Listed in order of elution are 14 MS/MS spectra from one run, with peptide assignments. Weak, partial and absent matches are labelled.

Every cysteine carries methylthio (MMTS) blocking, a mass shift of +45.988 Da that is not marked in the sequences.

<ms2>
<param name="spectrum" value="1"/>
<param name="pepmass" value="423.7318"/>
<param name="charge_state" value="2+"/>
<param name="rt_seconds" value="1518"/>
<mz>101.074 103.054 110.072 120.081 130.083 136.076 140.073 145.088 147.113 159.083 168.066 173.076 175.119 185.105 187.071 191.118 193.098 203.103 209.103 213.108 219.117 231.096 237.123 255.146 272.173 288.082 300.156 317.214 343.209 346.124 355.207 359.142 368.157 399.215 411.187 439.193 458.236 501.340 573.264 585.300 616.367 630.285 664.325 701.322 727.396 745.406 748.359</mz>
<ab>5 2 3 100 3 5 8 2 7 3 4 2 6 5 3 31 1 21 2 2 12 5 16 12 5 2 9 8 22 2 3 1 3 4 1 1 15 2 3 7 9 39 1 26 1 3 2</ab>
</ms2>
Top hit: TEDAIVAK
Chance of being right: 0.90
Mods: none
Chemical formula: C36H63N9O14
Calculated monoisotopic mass: 845.4494 Da
Bonds covered: 5 of 7
Measured neutral mass: 845.449 Da
Fragment ions: 203.103 (a2); 616.367 (y6); 317.214 (y3); 147.113 (y1); 231.096 (b2); 745.406 (y7); 501.340 (y5); 346.124 (b3); 727.396 (y7-18)

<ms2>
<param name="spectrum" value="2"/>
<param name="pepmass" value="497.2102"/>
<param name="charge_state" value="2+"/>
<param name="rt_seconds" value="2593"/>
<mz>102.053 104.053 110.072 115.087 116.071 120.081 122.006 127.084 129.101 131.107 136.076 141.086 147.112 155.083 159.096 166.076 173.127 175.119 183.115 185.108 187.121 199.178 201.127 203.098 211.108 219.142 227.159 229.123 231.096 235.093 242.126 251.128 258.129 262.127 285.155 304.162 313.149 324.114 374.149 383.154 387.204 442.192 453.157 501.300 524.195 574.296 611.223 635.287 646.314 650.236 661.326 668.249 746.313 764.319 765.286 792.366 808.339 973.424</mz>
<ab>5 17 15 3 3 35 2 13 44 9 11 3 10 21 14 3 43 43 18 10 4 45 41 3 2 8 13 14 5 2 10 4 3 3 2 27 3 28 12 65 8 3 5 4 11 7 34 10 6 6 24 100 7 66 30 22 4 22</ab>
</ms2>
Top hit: LDPGSAECR
Chance of being right: 0.99
Mods: only the fixed ones
Chemical formula: C38H64N12O15S2
Calculated monoisotopic mass: 992.4056 Da
Bonds covered: 7 of 8
Measured neutral mass: 992.406 Da
Fragment ions: 668.249 (y6); 383.154 (y7(2+)); 175.119 (y1); 201.127 (a2); 611.223 (y5); 324.114 (y2); 374.149 (y7-18(2+)); 524.195 (y4); 650.236 (y6-18); 453.157 (y3); 102.053 (immonium E); 442.192 (internal PGSAE); 313.149 (internal PGSA); 211.108 (b2-18)

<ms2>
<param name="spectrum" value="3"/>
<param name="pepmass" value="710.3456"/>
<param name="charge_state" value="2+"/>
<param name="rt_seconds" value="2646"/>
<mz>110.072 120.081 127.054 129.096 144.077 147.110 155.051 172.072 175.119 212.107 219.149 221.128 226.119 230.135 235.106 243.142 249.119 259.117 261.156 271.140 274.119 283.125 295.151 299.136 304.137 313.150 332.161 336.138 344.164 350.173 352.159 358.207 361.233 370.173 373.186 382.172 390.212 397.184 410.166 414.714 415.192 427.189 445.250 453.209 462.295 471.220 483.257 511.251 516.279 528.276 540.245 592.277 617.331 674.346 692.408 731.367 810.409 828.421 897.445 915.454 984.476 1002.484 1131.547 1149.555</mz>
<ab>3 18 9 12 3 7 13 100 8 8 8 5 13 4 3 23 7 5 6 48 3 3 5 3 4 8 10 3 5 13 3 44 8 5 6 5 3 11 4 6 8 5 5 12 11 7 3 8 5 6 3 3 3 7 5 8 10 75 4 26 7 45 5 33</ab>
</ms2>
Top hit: GNVFSSPGGTGTPNK
Chance of being right: 0.99
Mods: none
Chemical formula: C60H94N18O22
Calculated monoisotopic mass: 1418.6790 Da
Bonds covered: 11 of 14
Protein: Caldesmon (CALD1, P12957)
Protein's organism: Gallus gallus
Measured neutral mass: 1418.677 Da
Fragment ions: 172.072 (b2); 828.421 (y9); 271.140 (b3); 1002.484 (y11); 358.207 (y3); 1149.555 (y12); 915.454 (y10); 243.142 (a3); 120.081 (immonium F); 810.409 (y9-18); 731.367 (y8); 313.150 (internal TPN); 471.220 (internal PGGTGT); 984.476 (y11-18); 674.346 (y7); 414.714 (y9(2+)); 261.156 (y2); 516.279 (y5); 1131.547 (y12-18); 370.173 (internal GTPN); 897.445 (y10-18); 299.136 (internal SPGG); 592.277 (b6); 144.077 (a2); 235.106 (internal FS); 617.331 (y6)

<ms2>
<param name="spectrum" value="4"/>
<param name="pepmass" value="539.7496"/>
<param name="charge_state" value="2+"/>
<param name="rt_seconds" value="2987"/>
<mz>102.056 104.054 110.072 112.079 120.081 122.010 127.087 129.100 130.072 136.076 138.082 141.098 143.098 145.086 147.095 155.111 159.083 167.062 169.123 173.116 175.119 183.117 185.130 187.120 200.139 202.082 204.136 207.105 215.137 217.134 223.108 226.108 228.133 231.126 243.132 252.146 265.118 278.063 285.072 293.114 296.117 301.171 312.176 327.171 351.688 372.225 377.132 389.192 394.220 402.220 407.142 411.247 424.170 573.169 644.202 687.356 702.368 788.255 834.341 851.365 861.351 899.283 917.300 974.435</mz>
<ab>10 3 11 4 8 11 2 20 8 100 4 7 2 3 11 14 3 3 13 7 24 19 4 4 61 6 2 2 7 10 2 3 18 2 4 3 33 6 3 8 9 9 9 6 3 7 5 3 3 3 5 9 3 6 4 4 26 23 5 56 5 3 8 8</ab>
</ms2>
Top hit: NLCYQVHR
Chance of being right: 0.99
Mods: only the fixed ones
Chemical formula: C45H71N15O12S2
Calculated monoisotopic mass: 1077.4848 Da
Bonds covered: 5 of 7
Measured neutral mass: 1077.485 Da
Fragment ions: 136.076 (immonium Y); 200.139 (a2); 851.365 (y6); 702.368 (y5); 175.119 (y1); 228.133 (b2); 110.072 (immonium H); 411.247 (y3); 312.176 (y2); 377.132 (b3); 834.341 (y6-17); 351.688 (y5(2+)); 394.220 (y3-17)
Apparently also in the isolation window: YEGSACQCK, charge 2, m/z 540.68; its peaks: 293.114 (b2); 424.170 (y3); 573.169 (y4); 644.202 (y5); 788.255 (y7); 917.300 (y8)

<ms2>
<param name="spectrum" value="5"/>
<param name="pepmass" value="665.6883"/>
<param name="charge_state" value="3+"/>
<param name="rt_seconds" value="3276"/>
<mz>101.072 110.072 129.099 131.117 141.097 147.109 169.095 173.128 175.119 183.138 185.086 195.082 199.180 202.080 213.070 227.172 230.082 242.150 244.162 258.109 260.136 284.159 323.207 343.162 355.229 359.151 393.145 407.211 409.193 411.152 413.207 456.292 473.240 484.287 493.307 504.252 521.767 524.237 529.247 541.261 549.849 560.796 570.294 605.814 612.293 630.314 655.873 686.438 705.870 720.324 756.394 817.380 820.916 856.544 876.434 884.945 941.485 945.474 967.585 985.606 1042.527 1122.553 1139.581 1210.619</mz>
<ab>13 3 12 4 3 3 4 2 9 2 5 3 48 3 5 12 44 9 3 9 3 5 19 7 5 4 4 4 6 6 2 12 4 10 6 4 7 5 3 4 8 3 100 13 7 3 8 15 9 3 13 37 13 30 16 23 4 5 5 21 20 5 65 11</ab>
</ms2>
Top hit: IIQETSLAPPKPSENNTR
Chance of being right: 0.99
Mods: none
Chemical formula: C85H143N25O30
Calculated monoisotopic mass: 1994.0433 Da
Bonds covered: 13 of 17
Measured neutral mass: 1994.043 Da
Fragment ions: 570.294 (y10(2+)); 1139.581 (y10); 199.180 (a2); 817.380 (y7); 884.945 (y16(2+)); 1042.527 (y9); 323.207 (internal PPK); 876.434 (y16-17(2+)); 820.916 (y15(2+)); 756.394 (y14(2+)); 101.072 (immonium Q); 605.814 (y11(2+)); 227.172 (b2); 1210.619 (y11); 705.870 (y13(2+)); 175.119 (y1); 242.150 (internal IQ); 258.109 (internal QE); 521.767 (y9(2+)); 409.193 (y7(2+)); 945.474 (y8); 1122.553 (y10-17); 473.240 (y8(2+)); 169.095 (internal AP); 941.485 (y17(2+)); 504.252 (y4); 720.324 (y6)

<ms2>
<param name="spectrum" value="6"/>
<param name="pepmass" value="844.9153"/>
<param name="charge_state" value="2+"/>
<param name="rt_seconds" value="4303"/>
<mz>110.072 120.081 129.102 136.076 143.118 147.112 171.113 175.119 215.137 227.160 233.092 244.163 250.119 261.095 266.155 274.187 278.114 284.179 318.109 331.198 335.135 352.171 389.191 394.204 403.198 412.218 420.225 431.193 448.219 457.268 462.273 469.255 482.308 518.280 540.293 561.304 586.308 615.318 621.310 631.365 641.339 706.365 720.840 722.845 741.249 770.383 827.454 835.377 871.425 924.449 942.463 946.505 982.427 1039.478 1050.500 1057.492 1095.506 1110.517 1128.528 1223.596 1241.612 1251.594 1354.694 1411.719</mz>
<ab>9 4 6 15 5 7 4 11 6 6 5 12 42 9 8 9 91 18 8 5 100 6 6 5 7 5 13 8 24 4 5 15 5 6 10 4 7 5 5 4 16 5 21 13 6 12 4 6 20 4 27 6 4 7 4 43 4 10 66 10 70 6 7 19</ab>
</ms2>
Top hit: NYGILADATETAGQHK
Chance of being right: 0.99
Mods: none
Chemical formula: C72H113N21O26
Calculated monoisotopic mass: 1687.8166 Da
Bonds covered: 12 of 15
Protein: Apoptosis inhibitor 5 (API5, Q5ZMW3)
Protein's organism: Gallus gallus
Measured neutral mass: 1687.816 Da
Fragment ions: 335.135 (b3); 278.114 (b2); 1241.612 (y12); 1128.528 (y11); 1057.492 (y10); 250.119 (a2); 942.463 (y9); 448.219 (b4); 871.425 (y8); 1411.719 (y14); 641.339 (y6); 136.076 (immonium Y); 469.255 (y4); 420.225 (a4); 770.383 (y7); 1110.517 (y11-18); 540.293 (y5); 1223.596 (y12-18); 110.072 (immonium H); 318.109 (b3-17); 431.193 (b4-17); 147.112 (y1); 1354.694 (y13); 1039.478 (y10-18); 129.102 (y1-18); 706.365 (y14(2+)); 621.310 (y12(2+)); 615.318 (b6-17); 143.118 (internal GI-28); 561.304 (b5); 171.113 (internal GI); 924.449 (y9-18)

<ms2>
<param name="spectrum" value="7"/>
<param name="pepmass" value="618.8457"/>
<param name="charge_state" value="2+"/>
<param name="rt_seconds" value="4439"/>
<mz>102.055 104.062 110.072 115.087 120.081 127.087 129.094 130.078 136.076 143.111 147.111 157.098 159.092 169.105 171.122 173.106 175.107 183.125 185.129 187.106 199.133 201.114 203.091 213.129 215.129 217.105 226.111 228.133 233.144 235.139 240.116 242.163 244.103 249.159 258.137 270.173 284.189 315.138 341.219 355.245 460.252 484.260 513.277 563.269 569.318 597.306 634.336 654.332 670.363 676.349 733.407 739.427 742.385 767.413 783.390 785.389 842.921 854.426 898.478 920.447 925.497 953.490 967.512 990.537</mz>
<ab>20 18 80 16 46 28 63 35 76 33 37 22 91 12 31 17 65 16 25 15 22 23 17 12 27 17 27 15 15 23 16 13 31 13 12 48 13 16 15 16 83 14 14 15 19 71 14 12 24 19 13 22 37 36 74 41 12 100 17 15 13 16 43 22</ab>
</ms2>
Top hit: VGIIAWHPSTR
Chance of being right: 0.99
Mods: none
Chemical formula: C57H89N17O14
Calculated monoisotopic mass: 1235.6775 Da
Bonds covered: 7 of 10
Protein: Coronin (CORO1B, A0A8V0ZQD9)
Protein's organism: Gallus gallus
Measured neutral mass: 1235.677 Da
Fragment ions: 854.426 (y7); 159.092 (immonium W); 460.252 (y4); 110.072 (immonium H); 783.390 (y6); 597.306 (y5); 967.512 (y8); 157.098 (b2); 569.318 (y10(2+)); 484.260 (y8(2+))
Apparently also in the isolation window: GGTNRPAIWIDTGIHSR, charge 3, m/z 617.66; its peaks: 654.332 (b7); 670.363 (y6); 767.413 (b8); 785.389 (y7); 898.478 (y8); 953.490 (b9)

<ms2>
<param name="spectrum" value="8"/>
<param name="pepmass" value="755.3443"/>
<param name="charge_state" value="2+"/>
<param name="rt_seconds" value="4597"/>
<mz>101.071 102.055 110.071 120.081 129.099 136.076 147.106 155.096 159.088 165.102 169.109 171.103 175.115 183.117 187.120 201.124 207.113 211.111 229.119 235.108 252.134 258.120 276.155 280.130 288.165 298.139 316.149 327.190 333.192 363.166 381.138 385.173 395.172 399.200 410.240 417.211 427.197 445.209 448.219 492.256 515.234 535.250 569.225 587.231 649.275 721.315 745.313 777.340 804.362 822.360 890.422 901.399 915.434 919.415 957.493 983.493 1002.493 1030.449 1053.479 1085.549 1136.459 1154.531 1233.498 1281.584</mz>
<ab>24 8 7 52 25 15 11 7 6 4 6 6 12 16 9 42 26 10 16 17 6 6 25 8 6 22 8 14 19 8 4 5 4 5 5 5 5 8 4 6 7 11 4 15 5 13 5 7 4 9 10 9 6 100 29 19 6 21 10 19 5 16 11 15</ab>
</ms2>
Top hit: EVSFQPTGESDWK
Chance of being right: 0.99
Mods: none
Chemical formula: C67H96N16O24
Calculated monoisotopic mass: 1508.6783 Da
Bonds covered: 8 of 12
Measured neutral mass: 1508.674 Da
Fragment ions: 919.415 (y8); 120.081 (immonium F); 201.124 (a2); 207.113 (internal SF-28); 101.071 (immonium Q); 298.139 (b3-18); 1030.449 (y9-17); 333.192 (y2); 235.108 (internal SF); 229.119 (b2); 587.231 (internal PTGESD); 1281.584 (y11); 721.315 (y6); 535.250 (y4); 211.111 (b2-18); 901.399 (y8-18); 822.360 (y7); 316.149 (b3); 363.166 (internal SFQ); 102.055 (a1); 445.209 (b4-18); 515.234 (y9-18(2+)); 385.173 (internal PTGE); 448.219 (y3)

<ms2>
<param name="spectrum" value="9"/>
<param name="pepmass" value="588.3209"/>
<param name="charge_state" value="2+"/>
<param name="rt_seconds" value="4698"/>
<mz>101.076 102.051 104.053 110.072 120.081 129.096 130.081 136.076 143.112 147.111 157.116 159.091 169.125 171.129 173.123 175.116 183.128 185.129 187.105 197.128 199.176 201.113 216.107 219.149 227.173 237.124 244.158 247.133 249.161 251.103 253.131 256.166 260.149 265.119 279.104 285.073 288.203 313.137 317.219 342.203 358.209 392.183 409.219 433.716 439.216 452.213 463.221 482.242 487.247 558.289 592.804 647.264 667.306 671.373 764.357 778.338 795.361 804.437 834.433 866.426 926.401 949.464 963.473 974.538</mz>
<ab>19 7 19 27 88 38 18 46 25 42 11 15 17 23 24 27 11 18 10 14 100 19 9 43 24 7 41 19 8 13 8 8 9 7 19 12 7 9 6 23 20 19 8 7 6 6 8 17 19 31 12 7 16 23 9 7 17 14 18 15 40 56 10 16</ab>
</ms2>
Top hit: LLDYLAENPK
Chance of being right: 0.99
Mods: none
Chemical formula: C54H86N12O17
Calculated monoisotopic mass: 1174.6234 Da
Bonds covered: 7 of 9
Measured neutral mass: 1174.627 Da
Fragment ions: 949.464 (y8); 136.076 (immonium Y); 147.111 (y1); 558.289 (y5); 227.173 (b2); 342.203 (b3); 671.373 (y6); 358.209 (y3); 487.247 (y4); 392.183 (internal LDY); 834.433 (y7); 463.221 (internal DYLA)
Apparently also in the isolation window: FVMQEEFSR, charge 2, m/z 586.77; its peaks: 409.219 (y3); 667.306 (y5); 795.361 (y6); 926.401 (y7)

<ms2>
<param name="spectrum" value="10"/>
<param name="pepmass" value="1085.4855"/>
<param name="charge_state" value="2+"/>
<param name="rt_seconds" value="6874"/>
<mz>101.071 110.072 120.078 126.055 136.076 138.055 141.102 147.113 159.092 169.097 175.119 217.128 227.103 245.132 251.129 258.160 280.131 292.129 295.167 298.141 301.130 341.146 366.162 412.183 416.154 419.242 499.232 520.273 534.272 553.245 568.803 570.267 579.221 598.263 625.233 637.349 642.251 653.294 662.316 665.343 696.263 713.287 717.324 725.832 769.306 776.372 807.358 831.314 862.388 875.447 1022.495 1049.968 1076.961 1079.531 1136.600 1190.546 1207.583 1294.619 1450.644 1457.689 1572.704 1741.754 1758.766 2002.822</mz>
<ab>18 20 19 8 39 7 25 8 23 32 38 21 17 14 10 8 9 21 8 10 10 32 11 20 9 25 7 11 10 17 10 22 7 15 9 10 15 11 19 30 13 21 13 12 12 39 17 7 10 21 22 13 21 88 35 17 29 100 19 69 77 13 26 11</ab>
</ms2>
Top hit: APENWDYSQGFVNQDMIR
Chance of being right: 0.99
Mods: none
Chemical formula: C95H136N26O31S
Calculated monoisotopic mass: 2168.9586 Da
Bonds covered: 15 of 17
Protein: NADH-cytochrome b5 reductase 3 (A4GALT, A0A8V0YHD4)
Protein's organism: Gallus gallus
Measured neutral mass: 2168.956 Da
Fragment ions: 1294.619 (y11); 1079.531 (y9); 1572.704 (y13); 1457.689 (y12); 136.076 (immonium Y); 776.372 (y6); 175.119 (y1); 169.097 (b2); 341.146 (internal PEN); 1207.583 (y10); 1758.766 (y14); 419.242 (y3); 141.102 (a2); 159.092 (immonium W); 1022.495 (y8); 570.267 (a5); 713.287 (b6); 875.447 (y7); 1076.961 (parent-17(2+)); 412.183 (b4); 101.071 (immonium Q); 227.103 (internal PE); 1190.546 (y10-17); 598.263 (b5); 642.251 (internal PENWD); 245.132 (internal MI); 696.263 (b6-17); 1741.754 (y14-17); 1049.968 (y17(2+)); 301.130 (internal NW); 298.141 (b3); 534.272 (y4); 280.131 (b3-18); 416.154 (internal NWD); 579.221 (internal NWDY)

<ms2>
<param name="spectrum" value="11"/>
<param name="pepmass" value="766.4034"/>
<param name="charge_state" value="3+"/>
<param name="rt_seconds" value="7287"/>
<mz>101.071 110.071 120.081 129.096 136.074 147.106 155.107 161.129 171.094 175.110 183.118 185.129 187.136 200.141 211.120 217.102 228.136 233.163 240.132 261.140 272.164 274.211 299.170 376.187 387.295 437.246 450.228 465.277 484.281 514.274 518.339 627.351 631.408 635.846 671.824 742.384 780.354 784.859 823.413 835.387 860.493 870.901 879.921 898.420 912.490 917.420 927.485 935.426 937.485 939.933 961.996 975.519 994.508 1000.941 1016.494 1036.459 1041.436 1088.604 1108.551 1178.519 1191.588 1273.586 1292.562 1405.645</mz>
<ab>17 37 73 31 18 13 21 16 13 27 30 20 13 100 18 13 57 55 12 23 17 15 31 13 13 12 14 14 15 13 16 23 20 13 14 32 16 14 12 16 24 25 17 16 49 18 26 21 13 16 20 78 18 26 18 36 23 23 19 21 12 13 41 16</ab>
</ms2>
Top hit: SDKDLETQVIQLSEQVHSLK
Chance of being right: 0.60
Measured neutral mass: 2296.188 Da
Fragment ions: 975.519 (y17-17(2+)); 110.071 (immonium H); 927.485 (y8); 1016.494 (b9); 917.420 (b8); 101.071 (immonium Q); 484.281 (y4)

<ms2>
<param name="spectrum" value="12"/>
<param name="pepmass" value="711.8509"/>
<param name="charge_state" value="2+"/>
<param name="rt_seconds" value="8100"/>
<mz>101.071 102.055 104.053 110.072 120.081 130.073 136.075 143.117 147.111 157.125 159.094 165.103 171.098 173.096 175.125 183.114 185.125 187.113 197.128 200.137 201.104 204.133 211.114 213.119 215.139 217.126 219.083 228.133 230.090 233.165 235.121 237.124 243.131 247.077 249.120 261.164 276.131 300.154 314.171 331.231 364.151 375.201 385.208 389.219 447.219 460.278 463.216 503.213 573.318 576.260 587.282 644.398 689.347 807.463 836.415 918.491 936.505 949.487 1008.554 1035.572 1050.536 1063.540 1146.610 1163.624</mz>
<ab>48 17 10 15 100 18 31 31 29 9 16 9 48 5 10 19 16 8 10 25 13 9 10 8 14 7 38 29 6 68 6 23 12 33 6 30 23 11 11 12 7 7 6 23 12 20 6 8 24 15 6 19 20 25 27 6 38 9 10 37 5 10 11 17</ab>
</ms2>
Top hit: DMLNLFIENEGK
Chance of being right: 0.99
Mods: none
Chemical formula: C62H99N15O21S
Calculated monoisotopic mass: 1421.6861 Da
Bonds covered: 9 of 11
Protein: Heat shock 70 kDa protein 4 (HSPA4, A0A1D5PPF8)
Protein's organism: Gallus gallus
Measured neutral mass: 1421.687 Da
Fragment ions: 120.081 (immonium F); 219.083 (a2); 247.077 (b2); 147.111 (y1); 836.415 (y7); 689.347 (y6); 102.055 (immonium E); 576.260 (y5); 447.219 (y4); 104.053 (immonium M); 1063.540 (y9); 204.133 (y2); 949.487 (y8); 375.201 (internal NLF); 587.282 (b5)

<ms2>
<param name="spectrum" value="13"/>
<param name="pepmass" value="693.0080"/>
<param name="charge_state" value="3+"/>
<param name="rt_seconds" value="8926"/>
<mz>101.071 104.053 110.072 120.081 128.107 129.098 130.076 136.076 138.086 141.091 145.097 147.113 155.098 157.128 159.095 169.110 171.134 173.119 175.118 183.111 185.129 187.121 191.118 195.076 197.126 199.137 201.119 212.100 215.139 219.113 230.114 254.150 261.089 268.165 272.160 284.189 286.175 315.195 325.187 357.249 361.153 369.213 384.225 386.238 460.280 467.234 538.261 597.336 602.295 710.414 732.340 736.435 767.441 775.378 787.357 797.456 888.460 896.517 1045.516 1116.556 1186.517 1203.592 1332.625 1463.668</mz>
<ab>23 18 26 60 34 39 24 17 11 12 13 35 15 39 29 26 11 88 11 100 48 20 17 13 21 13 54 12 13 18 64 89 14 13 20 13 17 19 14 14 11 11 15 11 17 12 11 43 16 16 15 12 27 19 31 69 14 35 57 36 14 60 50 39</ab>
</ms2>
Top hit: VTALTQMESACVSIHEALK
Chance of being right: 0.99
Mods: only the fixed ones
Chemical formula: C87H149N23O29S3
Calculated monoisotopic mass: 2076.0054 Da
Bonds covered: 13 of 18
Protein: Transmembrane p24 trafficking protein 7 (TMED7, A0A8V0Y5T8)
Protein's organism: Gallus gallus
Measured neutral mass: 2076.002 Da
Fragment ions: 183.111 (b2-18); 254.150 (b3-18); 797.456 (y7); 230.114 (internal TQ); 1203.592 (y11); 1045.516 (y9); 201.119 (b2); 1332.625 (y12); 185.129 (internal AL); 597.336 (y5); 1463.668 (y13); 1116.556 (y10); 896.517 (y8); 147.113 (y1); 787.357 (y14-18(2+)); 110.072 (immonium H); 101.071 (immonium Q); 272.160 (b3); 104.053 (immonium M); 460.280 (y4); 286.175 (internal TAL); 710.414 (y6); 602.295 (y11(2+)); 732.340 (y13(2+)); 261.089 (internal ME); 268.165 (internal TAL-18); 215.139 (internal LT); 361.153 (internal TQM)

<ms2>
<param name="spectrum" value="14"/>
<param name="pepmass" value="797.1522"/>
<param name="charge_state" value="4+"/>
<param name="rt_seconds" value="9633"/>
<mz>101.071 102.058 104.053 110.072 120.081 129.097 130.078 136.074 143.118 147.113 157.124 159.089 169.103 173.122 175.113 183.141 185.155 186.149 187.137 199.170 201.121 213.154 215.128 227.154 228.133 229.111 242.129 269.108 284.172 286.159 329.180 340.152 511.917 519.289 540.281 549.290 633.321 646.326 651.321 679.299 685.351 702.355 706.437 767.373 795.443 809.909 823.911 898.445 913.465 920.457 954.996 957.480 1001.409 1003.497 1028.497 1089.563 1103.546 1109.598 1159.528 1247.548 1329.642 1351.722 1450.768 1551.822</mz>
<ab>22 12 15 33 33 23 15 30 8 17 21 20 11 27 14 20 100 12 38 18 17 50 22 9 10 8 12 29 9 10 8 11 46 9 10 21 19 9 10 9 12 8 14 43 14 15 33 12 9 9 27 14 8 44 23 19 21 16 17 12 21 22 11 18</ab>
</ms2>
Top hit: MHAAYIRPGGVHQDLPLGLMDDIYEFVK
Chance of being right: 0.90
Mods: none
Chemical formula: C145H221N37O40S2
Calculated monoisotopic mass: 3184.5838 Da
Bonds covered: 10 of 27
Protein: NADH dehydrogenase [ubiquinone] iron-sulfur protein 2, mitochondrial (NDUFS2, A0A8V1AEY5)
Protein's organism: Gallus gallus
Measured neutral mass: 3184.580 Da
Fragment ions: 511.917 (b14(3+)); 767.373 (b14(2+)); 823.911 (b15(2+)); 110.072 (immonium H); 120.081 (immonium F); 136.074 (immonium Y); 269.108 (b2); 1028.497 (y8); 101.071 (immonium Q); 1329.642 (y11); 147.113 (y1); 1159.528 (y9); 104.053 (immonium M); 957.480 (b18(2+)); 685.351 (y5); 920.457 (b17-17(2+)); 913.465 (y7)

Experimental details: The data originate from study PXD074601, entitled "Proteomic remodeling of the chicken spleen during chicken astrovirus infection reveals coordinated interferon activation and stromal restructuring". Material from Gallus gallus was analysed. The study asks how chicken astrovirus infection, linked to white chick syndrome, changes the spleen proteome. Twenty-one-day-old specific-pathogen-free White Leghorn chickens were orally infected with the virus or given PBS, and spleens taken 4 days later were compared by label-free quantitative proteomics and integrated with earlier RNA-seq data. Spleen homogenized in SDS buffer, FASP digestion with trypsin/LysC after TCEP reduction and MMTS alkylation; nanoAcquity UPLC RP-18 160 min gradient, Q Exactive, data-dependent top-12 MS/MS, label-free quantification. Sample details: strain: specific-pathogen-free White Leghorn; material: spleen; time: 4 days post-infection. Enzyme used for proteolysis: trypsin. Instrument of acquisition: Q Exactive.